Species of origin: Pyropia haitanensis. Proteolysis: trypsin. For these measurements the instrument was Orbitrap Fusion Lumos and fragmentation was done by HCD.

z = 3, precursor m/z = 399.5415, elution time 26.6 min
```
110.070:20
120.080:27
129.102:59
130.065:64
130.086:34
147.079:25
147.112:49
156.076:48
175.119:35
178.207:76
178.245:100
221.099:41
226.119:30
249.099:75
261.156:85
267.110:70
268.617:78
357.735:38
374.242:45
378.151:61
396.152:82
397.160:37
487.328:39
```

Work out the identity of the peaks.
147.112 [y1], 261.156 [y2], 374.242 [y3], 487.328 [y4], 267.110 [b2], 396.152 [b3], 129.102 [y1-H2O], 130.086 [y1-NH3], 249.099 [b2-H2O], 110.070 [imm(H)]

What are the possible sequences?
EHEWQLLNK
Estimated probability: 99%
Runners-up: n/a

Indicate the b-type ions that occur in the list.
b2 and b3.